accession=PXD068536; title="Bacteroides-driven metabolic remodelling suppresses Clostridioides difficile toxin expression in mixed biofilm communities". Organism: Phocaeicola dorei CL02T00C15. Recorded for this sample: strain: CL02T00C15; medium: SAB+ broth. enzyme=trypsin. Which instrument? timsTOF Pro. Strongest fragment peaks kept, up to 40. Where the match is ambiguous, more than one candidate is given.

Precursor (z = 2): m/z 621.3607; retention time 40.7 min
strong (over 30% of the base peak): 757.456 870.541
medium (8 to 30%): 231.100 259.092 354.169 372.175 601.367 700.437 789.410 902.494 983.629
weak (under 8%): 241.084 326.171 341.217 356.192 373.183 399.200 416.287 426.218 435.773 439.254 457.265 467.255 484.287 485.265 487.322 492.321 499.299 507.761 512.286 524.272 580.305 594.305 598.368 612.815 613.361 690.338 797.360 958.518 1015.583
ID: EELIGVNAGIVK 99%
Modifications: none; Calculated monoisotopic mass: 1240.7027 Da; Intensity explained: 76%; Bond coverage: 7 of 11; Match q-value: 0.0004; From protein: Malate dehydrogenase (mdh, A0A412Z0P5); Taxon: Phocaeicola dorei; Precursor neutral mass: 1240.707 Da
Fragment assignments:
231.100: a2
241.084: b2-H2O
259.092: b2
341.217: internal-AGIV
354.169: b3-H2O
356.192: internal-NAGI
372.175: b3
416.287: y4
435.773: y9^2
457.265: a4
467.255: b4-H2O
485.265: b4
487.322: y5
492.321: y10^2
524.272: b5-H2O
601.367: y6
700.437: y7
757.456: y8
870.541: y9
983.629: y10